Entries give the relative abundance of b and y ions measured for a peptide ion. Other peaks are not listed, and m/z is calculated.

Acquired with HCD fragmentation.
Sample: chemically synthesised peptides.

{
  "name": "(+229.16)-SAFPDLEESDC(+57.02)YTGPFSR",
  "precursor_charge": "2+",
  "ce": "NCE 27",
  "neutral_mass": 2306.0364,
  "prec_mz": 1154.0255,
  "data": [[175.119, 90, "y1"], [262.151, 30, "y2"], [317.202, 200, "b1"], [388.239, 410, "b2"], [506.272, 40, "y4"], [535.308, 1000, "b3"], [563.294, 100, "y5"], [632.361, 20, "b4"], [664.341, 60, "y6"], [747.387, 560, "b5"], [827.405, 30, "y7"], [860.472, 90, "b6"], [886.875, 50, "y15²⁺"], [960.409, 50, "y16²⁺"], [987.435, 440, "y8"], [989.514, 120, "b7"], [1102.462, 50, "y9"], [1118.557, 90, "b8"], [1189.494, 110, "y10"], [1205.589, 20, "b9"], [1320.616, 240, "b10"], [1447.579, 30, "y12"], [1560.663, 140, "y13"], [1643.710, 20, "b12"], [1744.757, 20, "b13"], [1772.743, 160, "y15"], [1919.812, 20, "y16"]]
}

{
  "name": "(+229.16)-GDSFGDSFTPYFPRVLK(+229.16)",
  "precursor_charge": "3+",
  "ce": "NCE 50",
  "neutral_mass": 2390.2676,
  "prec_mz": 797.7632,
  "data": [[287.192, 169, "b1"], [376.276, 400, "y1"], [402.219, 785, "b2"], [421.295, 62, "y5²⁺"], [489.251, 461, "b3"], [489.360, 277, "y2"], [588.428, 185, "y3"], [636.319, 215, "b4"], [693.341, 231, "b5"], [808.367, 1000, "b6"], [841.582, 62, "y5"], [895.399, 338, "b7"], [988.651, 15, "y6"], [1042.468, 92, "b8"], [1143.516, 46, "b9"], [1151.714, 15, "y7"], [1248.767, 46, "y8"]]
}

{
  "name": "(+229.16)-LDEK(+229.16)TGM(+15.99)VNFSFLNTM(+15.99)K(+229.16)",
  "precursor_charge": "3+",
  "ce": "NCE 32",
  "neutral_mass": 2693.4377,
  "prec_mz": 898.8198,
  "data": [[343.254, 333, "b1"], [376.276, 1000, "y1"], [458.281, 889, "b2"], [472.794, 111, "b4²⁺"], [523.311, 556, "y2"], [551.829, 222, "b6²⁺"], [587.324, 222, "b3"], [624.359, 333, "y3"], [625.347, 556, "b7²⁺"], [674.881, 333, "b8²⁺"], [731.902, 889, "b9²⁺"], [738.402, 778, "y4"], [805.437, 778, "b10²⁺"], [848.953, 778, "b11²⁺"], [851.486, 444, "y5"], [922.487, 556, "b12²⁺"], [979.029, 444, "b13²⁺"], [998.554, 222, "y6"], [1036.050, 333, "b14²⁺"], [1054.568, 222, "y14²⁺"], [1085.586, 444, "y7"], [1086.574, 222, "b15²⁺"]]
}

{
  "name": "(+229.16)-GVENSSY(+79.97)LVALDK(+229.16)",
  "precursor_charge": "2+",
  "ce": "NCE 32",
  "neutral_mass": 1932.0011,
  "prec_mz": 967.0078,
  "data": [[287.192, 110, "b1"], [376.276, 1000, "y1"], [386.260, 230, "b2"], [491.303, 270, "y2"], [515.303, 280, "b3"], [604.387, 220, "y3"], [629.346, 200, "b4"], [675.424, 310, "y4"], [716.378, 100, "b5"], [774.492, 100, "y5"], [803.410, 70, "b6"], [887.576, 70, "y6"], [1046.439, 80, "b7"], [1130.606, 30, "y7"], [1159.523, 100, "b8"], [1217.638, 50, "y8"], [1258.592, 140, "b9"], [1304.670, 70, "y9"], [1329.629, 110, "b10"], [1418.713, 60, "y10"], [1442.713, 60, "b11"], [1547.756, 20, "y11"], [1557.740, 210, "b12"], [1646.824, 10, "y12"]]
}

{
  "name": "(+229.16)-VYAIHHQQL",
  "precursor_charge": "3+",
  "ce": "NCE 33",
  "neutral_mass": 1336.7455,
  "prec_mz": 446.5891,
  "data": [[132.102, 190, "y1"], [260.160, 20, "y2"], [329.239, 310, "b1"], [388.219, 140, "y3"], [407.245, 190, "b5²⁺"], [475.774, 540, "b6²⁺"], [492.302, 530, "b2"], [525.278, 40, "y4"], [539.803, 710, "b7²⁺"], [563.339, 1000, "b3"], [603.833, 180, "b8²⁺"], [662.337, 70, "y5"], [676.423, 530, "b4"], [813.482, 610, "b5"], [950.541, 30, "b6"]]
}

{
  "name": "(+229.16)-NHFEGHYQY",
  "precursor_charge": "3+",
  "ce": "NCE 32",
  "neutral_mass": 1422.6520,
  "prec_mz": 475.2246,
  "data": [[182.081, 200, "y1"], [241.140, 170, "b2²⁺"], [310.140, 50, "y2"], [314.674, 60, "b3²⁺"], [334.145, 10, "y5²⁺"], [344.213, 370, "b1"], [379.195, 80, "b4²⁺"], [407.706, 150, "b5²⁺"], [472.201, 20, "y7²⁺"], [476.235, 1000, "b6²⁺"], [481.272, 700, "b2"], [557.767, 170, "b7²⁺"], [610.262, 20, "y4"], [621.796, 40, "b8²⁺"], [628.340, 180, "b3"], [667.283, 30, "y5"], [757.383, 430, "b4"], [814.405, 830, "b5"], [943.394, 30, "y7"], [951.463, 90, "b6"]]
}

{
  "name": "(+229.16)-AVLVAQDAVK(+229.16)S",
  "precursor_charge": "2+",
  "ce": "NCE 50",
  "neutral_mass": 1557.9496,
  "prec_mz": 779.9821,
  "data": [[301.207, 1000, "b1"], [400.276, 670, "b2"], [463.308, 70, "y2"], [513.360, 340, "b3"], [562.376, 20, "y3"], [612.428, 90, "b4"], [633.413, 30, "y4"], [683.465, 30, "b5"], [926.551, 20, "b7"]]
}

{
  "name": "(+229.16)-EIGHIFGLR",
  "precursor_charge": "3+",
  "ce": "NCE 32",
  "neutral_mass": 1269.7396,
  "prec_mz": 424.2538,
  "data": [[175.119, 150, "y1"], [288.203, 20, "y2"], [333.692, 300, "b4²⁺"], [345.224, 150, "y3"], [359.213, 150, "b1"], [371.722, 40, "y6²⁺"], [390.234, 20, "b5²⁺"], [400.232, 20, "y7²⁺"], [456.774, 10, "y8²⁺"], [472.297, 130, "b2"], [492.293, 910, "y4"], [529.318, 1000, "b3"], [605.377, 450, "y5"], [666.377, 360, "b4"], [742.436, 10, "y6"], [799.457, 30, "y7"]]
}

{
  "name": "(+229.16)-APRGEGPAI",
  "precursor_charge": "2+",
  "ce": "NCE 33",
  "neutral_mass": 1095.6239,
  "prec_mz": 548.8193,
  "data": [[132.102, 112, "y1"], [300.192, 316, "y3"], [301.207, 531, "b1"], [357.213, 214, "y4"], [370.716, 1000, "b5²⁺"], [399.227, 316, "b6²⁺"], [447.753, 286, "b7²⁺"], [483.272, 582, "b8²⁺"], [543.277, 71, "y6"], [554.361, 61, "b3"], [796.431, 633, "y8"], [797.447, 296, "b6"], [965.537, 92, "b8"]]
}

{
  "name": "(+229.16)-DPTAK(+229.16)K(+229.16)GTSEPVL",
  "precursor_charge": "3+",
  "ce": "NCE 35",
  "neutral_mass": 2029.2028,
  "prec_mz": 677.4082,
  "data": [[132.102, 40, "y1"], [231.170, 110, "y2"], [328.223, 220, "y3"], [345.197, 1000, "b1"], [486.300, 40, "b5²⁺"], [543.298, 30, "b3"], [614.335, 20, "b4"], [664.929, 20, "b6²⁺"], [743.963, 20, "b8²⁺"], [744.464, 20, "y10²⁺"], [787.479, 40, "b9²⁺"], [843.514, 200, "y12²⁺"], [852.001, 130, "b10²⁺"], [900.527, 10, "b11²⁺"], [950.061, 10, "b12²⁺"]]
}

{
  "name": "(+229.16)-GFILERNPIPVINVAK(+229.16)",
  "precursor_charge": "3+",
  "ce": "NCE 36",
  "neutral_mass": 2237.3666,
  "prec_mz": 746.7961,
  "data": [[287.192, 333, "b1"], [376.276, 778, "y1"], [447.313, 333, "y2"], [473.290, 222, "b6²⁺"], [530.311, 222, "b7²⁺"], [546.381, 111, "y3"], [578.837, 333, "b8²⁺"], [635.379, 667, "b9²⁺"], [660.428, 556, "b4"], [683.906, 111, "b10²⁺"], [725.459, 111, "y11²⁺"], [733.440, 222, "b11²⁺"], [773.508, 222, "y5"], [789.471, 111, "b5"], [789.980, 111, "y12²⁺"], [847.004, 333, "b13²⁺"], [932.056, 222, "b15²⁺"], [969.629, 1000, "y7"], [976.598, 111, "y15²⁺"], [1269.752, 222, "b9"]]
}

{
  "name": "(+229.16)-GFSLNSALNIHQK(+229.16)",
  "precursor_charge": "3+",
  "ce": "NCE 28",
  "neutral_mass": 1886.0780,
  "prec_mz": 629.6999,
  "data": [[321.200, 653, "y3²⁺"], [376.276, 613, "y1"], [377.742, 213, "y4²⁺"], [434.260, 27, "b2"], [434.764, 240, "y5²⁺"], [491.306, 107, "y6²⁺"], [504.334, 747, "y2"], [521.292, 53, "b3"], [526.824, 40, "y7²⁺"], [570.340, 67, "y8²⁺"], [627.362, 53, "y9²⁺"], [634.376, 107, "b4"], [641.393, 1000, "y3"], [692.383, 320, "b11²⁺"], [748.419, 120, "b5"], [754.477, 120, "y4"], [756.412, 160, "b12²⁺"], [835.451, 93, "b6"], [868.520, 200, "y5"], [906.488, 360, "b7"], [981.604, 27, "y6"], [1019.572, 147, "b8"], [1133.615, 293, "b9"], [1246.699, 160, "b10"]]
}

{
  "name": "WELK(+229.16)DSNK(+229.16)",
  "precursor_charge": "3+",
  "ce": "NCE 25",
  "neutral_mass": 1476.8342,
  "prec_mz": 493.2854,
  "data": [[316.129, 300, "b2"], [376.276, 540, "y1"], [393.739, 140, "b4²⁺"], [429.213, 50, "b3"], [451.253, 100, "b5²⁺"], [490.319, 380, "y2"], [494.769, 80, "b6²⁺"], [525.321, 420, "y5²⁺"], [577.351, 260, "y3"], [581.863, 1000, "y6²⁺"], [646.385, 360, "y7²⁺"], [692.378, 320, "y4"]]
}